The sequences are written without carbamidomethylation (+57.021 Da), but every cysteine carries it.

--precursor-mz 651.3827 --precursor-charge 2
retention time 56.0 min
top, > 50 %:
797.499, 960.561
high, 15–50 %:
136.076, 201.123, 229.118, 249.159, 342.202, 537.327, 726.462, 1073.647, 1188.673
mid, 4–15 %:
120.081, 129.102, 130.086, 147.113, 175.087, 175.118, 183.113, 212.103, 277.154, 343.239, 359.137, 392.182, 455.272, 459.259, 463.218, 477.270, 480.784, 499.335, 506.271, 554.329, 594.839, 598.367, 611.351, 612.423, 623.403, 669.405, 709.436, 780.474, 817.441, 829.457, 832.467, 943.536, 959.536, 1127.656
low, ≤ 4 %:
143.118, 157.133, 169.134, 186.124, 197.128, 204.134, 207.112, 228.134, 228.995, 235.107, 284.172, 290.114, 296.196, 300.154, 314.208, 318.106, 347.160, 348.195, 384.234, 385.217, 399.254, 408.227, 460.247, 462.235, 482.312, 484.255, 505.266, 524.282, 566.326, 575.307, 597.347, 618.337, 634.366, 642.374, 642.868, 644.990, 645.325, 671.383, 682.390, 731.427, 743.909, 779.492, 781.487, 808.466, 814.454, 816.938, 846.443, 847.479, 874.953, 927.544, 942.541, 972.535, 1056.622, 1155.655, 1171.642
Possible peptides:
1) LDLYANIRPVK: 0.99
Modified residues: none; Chemical formula: C60H100N16O16; Monoisotopic mass: 1300.7503 Da; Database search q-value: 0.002; Observed mass: 1300.751 Da; Specificity: one end was not made by the enzyme
Interpreted peaks:
m/z 129.102: y1-H2O
m/z 130.086: y1-NH3
m/z 136.076: imm(Y)
m/z 147.113: y1
m/z 169.134: int PV-CO
m/z 197.128: int PV
m/z 201.123: a2
m/z 207.112: int YA-CO
m/z 228.134: int NI
m/z 229.118: b2
m/z 235.107: int YA
m/z 249.159: int LY-CO
m/z 277.154: int LY
m/z 314.208: a3
m/z 342.202: b3
m/z 348.195: int LYA
m/z 384.234: int NIR
m/z 392.182: int DLY
m/z 399.254: y7^2+
m/z 455.272: int ANIR
m/z 462.235: int LYAN
m/z 463.218: int DLYA
m/z 477.270: a4
m/z 480.784: y8^2+
m/z 482.312: y4-NH3
m/z 499.335: y4
m/z 505.266: b4
m/z 537.327: y9^2+
m/z 594.839: y10^2+
m/z 612.423: y5
m/z 642.374: precursor-H2O^2+
m/z 642.868: precursor-NH3^2+
m/z 709.436: y6-NH3
m/z 726.462: y6
m/z 780.474: y7-NH3
m/z 797.499: y7
m/z 943.536: y8-NH3
m/z 959.536: b8
m/z 960.561: y8
m/z 1056.622: y9-NH3
m/z 1073.647: y9
m/z 1127.656: a10
m/z 1155.655: b10
m/z 1171.642: y10-NH3
m/z 1188.673: y10

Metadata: The sample: organism: Metallosphaera javensis and Candidatus Micrarchaeota ARM-1; material: whole cells; treatment: co-culture with symbiont ARM-1. Proteolysis was carried out with trypsin. Peptides were fragmented with HCD and the spectra were recorded on Orbitrap Exploris 480.